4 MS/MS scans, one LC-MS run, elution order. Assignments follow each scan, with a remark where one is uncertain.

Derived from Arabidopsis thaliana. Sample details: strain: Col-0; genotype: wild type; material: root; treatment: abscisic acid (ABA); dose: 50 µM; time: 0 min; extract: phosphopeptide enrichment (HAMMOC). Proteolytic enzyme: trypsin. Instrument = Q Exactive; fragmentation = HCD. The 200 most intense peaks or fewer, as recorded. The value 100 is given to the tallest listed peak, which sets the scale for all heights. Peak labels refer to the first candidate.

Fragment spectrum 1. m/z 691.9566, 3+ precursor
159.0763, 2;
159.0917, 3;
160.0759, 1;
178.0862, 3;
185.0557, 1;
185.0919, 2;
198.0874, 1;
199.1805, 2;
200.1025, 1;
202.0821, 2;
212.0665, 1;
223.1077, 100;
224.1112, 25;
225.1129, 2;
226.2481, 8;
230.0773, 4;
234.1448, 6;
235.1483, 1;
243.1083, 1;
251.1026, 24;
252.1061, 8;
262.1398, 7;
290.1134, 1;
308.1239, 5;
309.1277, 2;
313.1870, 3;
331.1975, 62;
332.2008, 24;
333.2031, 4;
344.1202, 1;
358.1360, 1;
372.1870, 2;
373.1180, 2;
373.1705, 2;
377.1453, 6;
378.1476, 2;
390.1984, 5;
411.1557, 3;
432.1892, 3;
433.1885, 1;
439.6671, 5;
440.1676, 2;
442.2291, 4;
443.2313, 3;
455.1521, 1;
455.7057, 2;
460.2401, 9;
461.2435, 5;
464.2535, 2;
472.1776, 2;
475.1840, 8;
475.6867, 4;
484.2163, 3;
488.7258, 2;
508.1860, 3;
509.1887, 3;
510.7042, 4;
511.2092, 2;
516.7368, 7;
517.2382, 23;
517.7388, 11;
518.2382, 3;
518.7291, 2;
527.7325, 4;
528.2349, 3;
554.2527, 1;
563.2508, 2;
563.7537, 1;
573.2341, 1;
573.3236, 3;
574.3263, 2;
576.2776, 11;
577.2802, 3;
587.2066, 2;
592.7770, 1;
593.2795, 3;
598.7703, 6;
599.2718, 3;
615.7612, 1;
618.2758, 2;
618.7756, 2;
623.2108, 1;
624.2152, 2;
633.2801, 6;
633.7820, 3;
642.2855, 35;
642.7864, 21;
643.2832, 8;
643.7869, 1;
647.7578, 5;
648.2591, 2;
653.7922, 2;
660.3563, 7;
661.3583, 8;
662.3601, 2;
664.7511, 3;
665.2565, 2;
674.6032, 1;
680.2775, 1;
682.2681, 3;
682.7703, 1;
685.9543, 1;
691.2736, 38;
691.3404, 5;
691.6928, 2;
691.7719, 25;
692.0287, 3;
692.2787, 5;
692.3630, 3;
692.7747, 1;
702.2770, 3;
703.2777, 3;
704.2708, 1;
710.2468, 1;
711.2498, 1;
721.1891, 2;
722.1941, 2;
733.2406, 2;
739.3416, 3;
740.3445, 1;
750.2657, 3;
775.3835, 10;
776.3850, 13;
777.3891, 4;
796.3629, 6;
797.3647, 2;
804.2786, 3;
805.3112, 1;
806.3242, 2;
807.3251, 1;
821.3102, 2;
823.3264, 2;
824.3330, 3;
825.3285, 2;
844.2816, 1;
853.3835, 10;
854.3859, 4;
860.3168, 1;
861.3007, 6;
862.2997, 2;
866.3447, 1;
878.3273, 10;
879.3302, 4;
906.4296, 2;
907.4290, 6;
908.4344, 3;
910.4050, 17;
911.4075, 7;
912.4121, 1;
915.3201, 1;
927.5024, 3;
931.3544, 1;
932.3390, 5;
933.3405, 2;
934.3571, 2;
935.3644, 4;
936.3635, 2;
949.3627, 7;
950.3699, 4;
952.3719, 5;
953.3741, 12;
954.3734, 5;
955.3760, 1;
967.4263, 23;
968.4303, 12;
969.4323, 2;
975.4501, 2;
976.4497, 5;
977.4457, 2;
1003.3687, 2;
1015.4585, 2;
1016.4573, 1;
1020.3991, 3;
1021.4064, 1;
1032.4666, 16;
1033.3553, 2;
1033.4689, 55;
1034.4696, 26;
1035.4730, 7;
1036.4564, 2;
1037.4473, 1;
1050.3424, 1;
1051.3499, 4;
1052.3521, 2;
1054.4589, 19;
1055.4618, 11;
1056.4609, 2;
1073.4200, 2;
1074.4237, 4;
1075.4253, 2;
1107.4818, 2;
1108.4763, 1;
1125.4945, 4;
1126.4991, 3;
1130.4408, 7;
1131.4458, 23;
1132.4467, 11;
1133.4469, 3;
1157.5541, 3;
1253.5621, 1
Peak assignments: y2 +DK 262.14 | y3 +Q 390.20 | y4 +W 576.28 | y5 +Y 739.34 | y6 +G 796.36 | y7 +G 853.38 | y8 +G 910.41 | y8^2+ 455.71 | y9 +G 967.43 | y9^2+ 484.22 | y10 +S 1054.46 | y10^2+ 527.73 | y11 +A 1125.49 | y11^2+ 563.25 | y12^2+ +A 598.77 | y13 +G 1253.56 | b2 +DN 230.08 | b3 +N 344.12 | b4 +Q 472.18 | b5 +D 587.21 | b6 +Y 750.27 | b7 +A 821.31 | b8 +G 878.33 | b9 +A 949.36 | b10 +A 1020.40 | y3-H2O 372.19 | y3-NH3 373.17 | y10-H2O 1036.46 | y10-H2O^2+ 518.73 | y11-H2O 1107.48 | y13-H2O^2+ 618.28 | y14-H2O^2+ 653.79 | b2-H2O 212.07 | b4-NH3 455.15 | b6-NH3 733.24 | b7-NH3 804.28 | b8-H2O 860.32 | b8-NH3 861.30 | b9-H2O 931.35 | b9-NH3 932.34 | b10-NH3 1003.37 | a2 202.08 | p-H2O^3+ 685.95 | AGA internal 200.10 | NQD internal 358.14 | Imm-W 159.09 | y10^2+ iso1 528.23 | y11^2+ iso1 563.75 | y4 iso1 577.28 | y12^2+ iso1 599.27 | y13-H2O^2+ iso1 618.78 | y5 iso1 740.34 | y6 iso1 797.36 | y7 iso1 854.39 | b8-NH3 iso1 862.30 | b8 iso1 879.33 | y8 iso1 911.41 | y8 iso2 912.41 | b9-NH3 iso1 933.34 | b9 iso1 950.37 | y9 iso1 968.43 | y9 iso2 969.43 | b10 iso1 1021.41 | y10 iso1 1055.46 | y10 iso2 1056.46 | y11-H2O iso1 1108.48 | y11 iso1 1126.50
Top hit: DNNQDYAGAASGGGGYWQDK (99%)
Elemental formula: C87H120N26O34
Theoretical neutral mass: 2072.8460 Da
Share of listed intensity explained: 23%
Precursor neutral mass: 2072.848 Da

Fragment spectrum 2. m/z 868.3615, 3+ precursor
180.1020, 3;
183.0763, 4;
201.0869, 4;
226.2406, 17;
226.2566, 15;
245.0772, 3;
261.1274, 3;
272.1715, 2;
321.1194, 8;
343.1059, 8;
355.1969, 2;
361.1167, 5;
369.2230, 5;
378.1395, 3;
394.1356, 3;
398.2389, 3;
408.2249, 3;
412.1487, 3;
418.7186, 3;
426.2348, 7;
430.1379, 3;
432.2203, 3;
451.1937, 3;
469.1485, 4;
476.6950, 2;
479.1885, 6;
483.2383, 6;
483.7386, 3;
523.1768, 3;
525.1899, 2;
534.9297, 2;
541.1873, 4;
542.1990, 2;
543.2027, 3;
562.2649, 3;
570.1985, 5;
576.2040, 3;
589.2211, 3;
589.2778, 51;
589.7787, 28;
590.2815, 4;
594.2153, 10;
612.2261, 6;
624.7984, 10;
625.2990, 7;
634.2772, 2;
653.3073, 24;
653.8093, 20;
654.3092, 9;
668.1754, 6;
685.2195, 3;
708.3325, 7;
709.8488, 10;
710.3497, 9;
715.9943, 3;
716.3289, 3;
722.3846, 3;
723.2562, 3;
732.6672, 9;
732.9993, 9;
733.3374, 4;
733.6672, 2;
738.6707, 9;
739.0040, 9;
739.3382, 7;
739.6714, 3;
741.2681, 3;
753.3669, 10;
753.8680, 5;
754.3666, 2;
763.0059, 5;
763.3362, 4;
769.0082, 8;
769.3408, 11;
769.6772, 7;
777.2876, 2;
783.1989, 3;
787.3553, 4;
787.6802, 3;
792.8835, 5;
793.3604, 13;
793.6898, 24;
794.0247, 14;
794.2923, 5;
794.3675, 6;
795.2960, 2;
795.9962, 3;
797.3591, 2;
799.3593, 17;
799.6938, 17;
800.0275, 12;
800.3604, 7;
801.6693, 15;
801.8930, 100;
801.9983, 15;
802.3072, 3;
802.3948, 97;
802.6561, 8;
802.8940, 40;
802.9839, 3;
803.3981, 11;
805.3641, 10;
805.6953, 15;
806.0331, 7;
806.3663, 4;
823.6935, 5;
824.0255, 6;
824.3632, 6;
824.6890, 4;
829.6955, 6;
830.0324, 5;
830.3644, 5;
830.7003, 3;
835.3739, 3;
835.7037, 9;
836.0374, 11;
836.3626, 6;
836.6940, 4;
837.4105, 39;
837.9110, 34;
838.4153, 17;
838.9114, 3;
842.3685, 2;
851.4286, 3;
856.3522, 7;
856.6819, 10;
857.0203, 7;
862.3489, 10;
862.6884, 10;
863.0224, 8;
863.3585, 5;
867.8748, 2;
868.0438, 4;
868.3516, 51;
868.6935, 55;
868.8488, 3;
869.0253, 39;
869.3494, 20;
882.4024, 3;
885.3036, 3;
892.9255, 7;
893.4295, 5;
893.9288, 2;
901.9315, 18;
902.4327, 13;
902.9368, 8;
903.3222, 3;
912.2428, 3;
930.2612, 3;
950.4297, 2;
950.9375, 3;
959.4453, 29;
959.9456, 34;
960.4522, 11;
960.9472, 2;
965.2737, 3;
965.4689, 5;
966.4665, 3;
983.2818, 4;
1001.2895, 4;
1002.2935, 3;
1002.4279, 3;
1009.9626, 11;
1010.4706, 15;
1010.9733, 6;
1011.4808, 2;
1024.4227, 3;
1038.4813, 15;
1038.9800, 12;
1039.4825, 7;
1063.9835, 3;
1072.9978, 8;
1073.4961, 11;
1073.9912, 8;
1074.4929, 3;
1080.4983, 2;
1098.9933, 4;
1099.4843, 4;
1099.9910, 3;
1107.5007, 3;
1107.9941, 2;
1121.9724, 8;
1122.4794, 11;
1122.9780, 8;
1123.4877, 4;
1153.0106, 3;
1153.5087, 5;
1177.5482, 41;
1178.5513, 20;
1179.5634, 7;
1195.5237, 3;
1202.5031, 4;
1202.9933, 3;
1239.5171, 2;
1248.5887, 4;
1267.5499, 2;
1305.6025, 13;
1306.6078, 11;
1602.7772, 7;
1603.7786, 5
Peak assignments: y3 +QER 432.22 | y5 +FE 708.33 | y6^2+ +K 418.72 | y7 +E 965.47 | y7^2+ 483.24 | y8 +D 1080.50 | y9 +P 1177.55 | y9^2+ 589.28 | y10 +A 1248.59 | y10^2+ 624.80 | y11 +G 1305.60 | y11^2+ 653.31 | y12^2+ +L 709.85 | y13^2+ +S 753.37 | y14 +P 1602.78 | y14^2+ 801.89 | y15^2+ +A 837.41 | y16^2+ +E 901.93 | y17^2+ +D 959.45 | y18^2+ +T 1009.96 | y19^2+ +G 1038.48 | y20^2+ +S[+79.9663] 1121.97 | y21^3+ +C[+57.0215] 801.67 | b2 +EA 201.09 | b3 +C[+57.0215] 361.12 | b8 930.26 | b9 +A 1001.29 | y14-H2O^2+ 792.88 | y16-H2O^2+ 892.93 | y17-NH3^2+ 950.94 | y20-H3PO4^2+ 1073.00 | y21-H3PO4^2+ 1153.01 | b2-H2O 183.08 | b3-H2O 343.11 | b4-H3PO4 430.14 | b6-H2O 668.18 | b7-H2O 783.20 | b8-H2O 912.24 | b9-H3PO4 903.32 | b9-H2O 983.28 | p-H3PO4^3+ 835.70 | p-H2O^3+ 862.35 | DE internal 245.08 | PSLG internal 355.20 | PSLGA internal 426.23 | y7^2+ iso1 483.74 | y9^2+ iso1 589.78 | y9^2+ iso2 590.28 | y10^2+ iso1 625.30 | y11^2+ iso1 653.81 | y11^2+ iso2 654.31 | y12^2+ iso1 710.35 | y13^2+ iso1 753.87 | y13^2+ iso2 754.37 | y21^3+ iso1 802.00 | y14^2+ iso1 802.39 | y14^2+ iso2 802.89 | y14^2+ iso3 803.40 | p-H3PO4^3+ iso1 836.04 | y15^2+ iso1 837.91 | y15^2+ iso2 838.42 | y15^2+ iso3 838.91 | p-H2O^3+ iso1 862.69 | p-H2O^3+ iso2 863.02 | p-H2O^3+ iso3 863.36 | y16-H2O^2+ iso1 893.43 | y16-H2O^2+ iso2 893.93 | y16^2+ iso1 902.43 | y16^2+ iso2 902.94 | y17^2+ iso1 959.95 | y17^2+ iso2 960.45 | y17^2+ iso3 960.95 | y7 iso1 966.47 | b9 iso1 1002.29 | y18^2+ iso1 1010.47 | y18^2+ iso2 1010.97 | y18^2+ iso3 1011.48 | y19^2+ iso1 1038.98 | y19^2+ iso2 1039.48 | y20-H3PO4^2+ iso1 1073.50 | y20-H3PO4^2+ iso2 1073.99 | y20-H3PO4^2+ iso3 1074.49 | y20^2+ iso1 1122.48 | y20^2+ iso2 1122.98 | y20^2+ iso3 1123.49 | y21-H3PO4^2+ iso1 1153.51 | y9 iso1 1178.55 | y9 iso2 1179.56 | y11 iso1 1306.61 | y14 iso1 1603.78
Top hit: EAC[+57.0215]S[+79.9663]GTDEAPSLGAPDEKFEQER (99%)
Elemental formula: C103H160N29O46PS
Theoretical neutral mass: 2602.0531 Da
Share of listed intensity explained: 60%
Precursor neutral mass: 2602.063 Da

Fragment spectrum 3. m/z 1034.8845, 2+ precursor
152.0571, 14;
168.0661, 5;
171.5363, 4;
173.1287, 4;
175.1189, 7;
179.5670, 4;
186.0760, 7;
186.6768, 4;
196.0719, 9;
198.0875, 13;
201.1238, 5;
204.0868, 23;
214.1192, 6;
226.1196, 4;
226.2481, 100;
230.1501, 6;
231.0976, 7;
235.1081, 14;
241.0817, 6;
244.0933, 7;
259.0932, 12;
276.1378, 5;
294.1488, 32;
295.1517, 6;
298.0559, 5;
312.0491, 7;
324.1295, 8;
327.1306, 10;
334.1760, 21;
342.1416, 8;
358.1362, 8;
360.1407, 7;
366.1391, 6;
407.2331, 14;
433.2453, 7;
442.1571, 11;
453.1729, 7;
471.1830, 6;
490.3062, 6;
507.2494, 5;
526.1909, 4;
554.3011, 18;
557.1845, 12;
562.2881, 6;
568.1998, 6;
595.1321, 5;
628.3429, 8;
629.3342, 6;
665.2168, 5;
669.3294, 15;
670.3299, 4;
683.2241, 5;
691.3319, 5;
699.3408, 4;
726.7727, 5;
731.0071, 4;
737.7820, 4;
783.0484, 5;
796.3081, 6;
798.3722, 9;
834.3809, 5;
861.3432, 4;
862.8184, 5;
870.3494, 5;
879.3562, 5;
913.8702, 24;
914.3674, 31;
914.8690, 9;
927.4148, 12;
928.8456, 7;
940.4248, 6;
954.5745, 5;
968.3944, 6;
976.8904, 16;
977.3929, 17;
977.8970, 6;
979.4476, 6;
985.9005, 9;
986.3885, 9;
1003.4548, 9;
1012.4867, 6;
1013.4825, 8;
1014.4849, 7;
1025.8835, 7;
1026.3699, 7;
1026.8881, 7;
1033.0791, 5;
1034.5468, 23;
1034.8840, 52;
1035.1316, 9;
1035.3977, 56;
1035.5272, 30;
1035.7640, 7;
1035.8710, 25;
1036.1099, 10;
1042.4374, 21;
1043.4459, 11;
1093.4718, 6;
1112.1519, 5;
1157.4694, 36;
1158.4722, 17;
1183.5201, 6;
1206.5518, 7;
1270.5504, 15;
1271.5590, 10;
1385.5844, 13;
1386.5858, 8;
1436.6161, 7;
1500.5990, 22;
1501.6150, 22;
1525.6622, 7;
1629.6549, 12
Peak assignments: y2 +M[+15.9949]K 294.15 | y3 +I 407.23 | y4 +F 554.30 | y5 +D 669.33 | y6 +E 798.37 | y7 +E 927.41 | y8 +D 1042.44 | y9 +D 1157.47 | y10 +L 1270.55 | y11 +D 1385.58 | y12 +D 1500.60 | y13 +E 1629.65 | y14^2+ +Q 879.36 | y2-CH4SO 230.15 | y2-H2O 276.14 | y4-CH4SO 490.31 | y9-CH4SO 1093.47 | y10-CH4SO 1206.55 | y12-CH4SO 1436.62 | y14-H2O^2+ 870.35 | y15-H3PO4^2+ 913.87 | b4-H3PO4 342.14 | b5-H3PO4 471.18 | p-H3PO4^2+ 985.90 | p-H2O^2+ 1025.88 | p-NH3^2+ 1026.37 | p^2+ 1034.88 | y2 iso1 295.15 | y5 iso1 670.33 | y15-H3PO4^2+ iso1 914.37 | y15-H3PO4^2+ iso2 914.87 | y8 iso1 1043.45 | y9 iso1 1158.47 | y10 iso1 1271.56 | y11 iso1 1386.59 | y12 iso1 1501.62
Top hit: GSS[+79.9663]QEDDLDDEEDFIM[+15.9949]K (80%); GS[+79.9663]SQEDDLDDEEDFIM[+15.9949]K (15%)
The doubt is over which residue is modified.
Precursor neutral mass: 2067.754 Da

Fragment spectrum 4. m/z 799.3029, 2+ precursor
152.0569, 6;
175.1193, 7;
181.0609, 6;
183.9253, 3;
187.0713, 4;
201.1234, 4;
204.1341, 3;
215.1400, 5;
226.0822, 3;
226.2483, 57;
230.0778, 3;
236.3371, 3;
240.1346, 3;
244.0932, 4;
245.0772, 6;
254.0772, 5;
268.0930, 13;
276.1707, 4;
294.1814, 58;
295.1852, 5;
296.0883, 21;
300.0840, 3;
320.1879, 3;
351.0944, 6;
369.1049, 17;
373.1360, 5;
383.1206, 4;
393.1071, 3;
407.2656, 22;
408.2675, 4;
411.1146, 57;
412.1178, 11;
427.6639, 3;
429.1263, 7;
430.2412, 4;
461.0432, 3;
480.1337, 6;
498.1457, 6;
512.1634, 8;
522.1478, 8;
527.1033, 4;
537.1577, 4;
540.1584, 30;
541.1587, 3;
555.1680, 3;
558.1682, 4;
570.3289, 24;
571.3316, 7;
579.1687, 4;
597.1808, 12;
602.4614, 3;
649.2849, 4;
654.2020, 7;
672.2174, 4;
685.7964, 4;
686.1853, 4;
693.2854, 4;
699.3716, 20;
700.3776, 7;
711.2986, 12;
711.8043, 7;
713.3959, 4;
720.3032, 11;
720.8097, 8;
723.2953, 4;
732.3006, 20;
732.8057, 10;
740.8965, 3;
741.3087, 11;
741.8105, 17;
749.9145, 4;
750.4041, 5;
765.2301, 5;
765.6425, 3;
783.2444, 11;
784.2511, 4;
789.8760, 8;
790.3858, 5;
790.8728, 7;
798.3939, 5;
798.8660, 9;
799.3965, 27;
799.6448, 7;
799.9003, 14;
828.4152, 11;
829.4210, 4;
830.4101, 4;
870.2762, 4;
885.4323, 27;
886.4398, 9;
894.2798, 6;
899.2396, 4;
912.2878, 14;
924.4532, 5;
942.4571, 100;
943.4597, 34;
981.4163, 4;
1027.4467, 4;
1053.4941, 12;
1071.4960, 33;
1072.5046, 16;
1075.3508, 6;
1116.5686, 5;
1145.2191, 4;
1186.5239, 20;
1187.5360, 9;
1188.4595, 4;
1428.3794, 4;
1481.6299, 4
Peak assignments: y2 +FK 294.18 | y3 +L 407.27 | y4 +Y 570.33 | y5 +E 699.37 | y6 +E 828.42 | y7 +G 885.43 | y8 +G 942.46 | y9 +E 1071.50 | y10 +D 1186.52 | b4 527.10 | y2-H2O 276.17 | y8-H2O 924.45 | y9-H2O 1053.49 | y12-H3PO4^2+ 685.80 | b4-H3PO4 429.13 | b5-H3PO4 558.17 | b7-H3PO4 672.22 | EGG-H2O internal 226.08 | EGG internal 244.09 | EGGE internal 373.14 | y2 iso1 295.19 | y3 iso1 408.27 | y4 iso1 571.33 | y5 iso1 700.38 | y6 iso1 829.42 | y7 iso1 886.44 | y8 iso1 943.46 | y9 iso1 1072.50 | y10 iso1 1187.54
Top hit: [+42.0106]-SS[+79.9663]DDEGGEEYLFK (75%); [+42.0106]-S[+79.9663]SDDEGGEEYLFK (20%)
The doubt is over which residue is modified.
Protein: Ras-related protein RABA5d (RABA5D, Q9SIP0)
Precursor neutral mass: 1596.591 Da